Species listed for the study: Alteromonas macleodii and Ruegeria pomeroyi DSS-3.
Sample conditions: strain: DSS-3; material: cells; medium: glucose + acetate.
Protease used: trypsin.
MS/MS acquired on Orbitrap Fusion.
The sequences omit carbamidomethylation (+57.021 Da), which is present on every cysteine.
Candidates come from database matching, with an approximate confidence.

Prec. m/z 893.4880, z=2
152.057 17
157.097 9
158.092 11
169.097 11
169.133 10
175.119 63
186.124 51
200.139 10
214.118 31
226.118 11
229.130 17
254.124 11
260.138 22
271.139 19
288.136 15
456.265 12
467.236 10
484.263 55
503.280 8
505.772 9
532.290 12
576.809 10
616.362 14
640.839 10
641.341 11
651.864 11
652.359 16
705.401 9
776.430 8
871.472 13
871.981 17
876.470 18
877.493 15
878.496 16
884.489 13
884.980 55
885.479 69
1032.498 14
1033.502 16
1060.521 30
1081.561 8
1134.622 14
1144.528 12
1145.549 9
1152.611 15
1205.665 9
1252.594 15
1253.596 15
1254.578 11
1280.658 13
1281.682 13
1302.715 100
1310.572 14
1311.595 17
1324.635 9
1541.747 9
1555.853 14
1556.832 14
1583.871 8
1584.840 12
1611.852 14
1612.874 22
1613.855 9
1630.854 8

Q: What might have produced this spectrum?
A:
1) NVGGRPAGSITAAQFLAR: 99%

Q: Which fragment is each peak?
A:
y1: 175.119
y6: 705.401
y7: 776.430
y8: 877.493
y11: 1134.622
y12: 1205.665
y13: 1302.715
y13++: 651.864
b2: 214.118
b3: 271.139
b5: 484.263
b7: 652.359
b11++: 505.772
b12: 1081.561
b13: 1152.611
b13++: 576.809
b14: 1280.658
b14++: 640.839
b17: 1611.852
y1-NH3: 158.092
y2-NH3: 229.130
y16-NH3: 1555.853
b5-NH3: 467.236
b12-H2O++: 532.290
a2: 186.124
a5: 456.265
a17: 1583.871
precursor-H2O++: 884.489
precursor-NH3++: 884.980
int(VG): 157.097
int(PA): 169.097
int(PAG): 226.118
b14++ isotope: 641.341
y8 isotope: 878.496
precursor-NH3++ isotope: 885.479

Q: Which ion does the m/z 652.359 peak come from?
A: The peak at m/z 652.359 belongs to b7, i.e. the first 7 residues (NVGGRPA), charge 1+.